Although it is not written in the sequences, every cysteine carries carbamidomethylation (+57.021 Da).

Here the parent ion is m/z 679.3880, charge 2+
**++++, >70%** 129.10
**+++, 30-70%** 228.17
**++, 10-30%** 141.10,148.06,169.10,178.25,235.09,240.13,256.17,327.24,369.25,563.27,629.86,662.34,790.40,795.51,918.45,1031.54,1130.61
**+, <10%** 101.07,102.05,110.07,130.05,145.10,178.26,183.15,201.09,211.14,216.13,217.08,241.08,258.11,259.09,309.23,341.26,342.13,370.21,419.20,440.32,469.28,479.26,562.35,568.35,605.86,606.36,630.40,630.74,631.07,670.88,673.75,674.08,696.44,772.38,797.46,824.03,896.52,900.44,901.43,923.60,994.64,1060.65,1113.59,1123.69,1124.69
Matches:
1) VKVLQQVKAESE | 0.99
PTMs: none; Formula: C59H104N16O20; Intensity explained: 55%; Cleavages seen: 11 of 11; Source protein: Myosin-10 (MYH10, P35580); Species: Homo sapiens; Neutral mass: 1356.761 Da; Residues whose order the peaks leave open: none
Peaks accounted for: 101.07 = imm Q; 102.05 = imm E; 130.05 = y1-H2O; 148.06 = y1; 201.09 = internal AE; 211.14 = b2-NH3; 217.08 = y2-H2O; 228.17 = b2; 235.09 = y2; 309.23 = b3-H2O; 327.24 = b3; 341.26 = internal KVL; 370.21 = internal LQQ; 440.32 = b4; 469.28 = internal VLQQ; 562.35 = b10 2+; 563.27 = y5; 605.86 = b11 2+; 606.36 = b11 2+ iso1; 629.86 = y11 2+; 662.34 = y6; 670.88 = parent-NH3 2+; 696.44 = b6; 772.38 = y7-H2O; 790.40 = y7; 795.51 = b7; 900.44 = y8-H2O; 901.43 = y8-NH3; 918.45 = y8; 923.60 = b8; 994.64 = b9; 1031.54 = y9; 1113.59 = y10-NH3; 1123.69 = b10; 1124.69 = b10 iso1; 1130.61 = y10

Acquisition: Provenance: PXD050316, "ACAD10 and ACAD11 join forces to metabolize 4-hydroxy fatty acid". The sample was obtained from Homo sapiens. Sample conditions: material: cell lysate affinity pull-down; extract: anti-HA pull-down. The proteins underwent Glu-C digestion. Fragmentation by HCD; spectra measured on Orbitrap Fusion Lumos.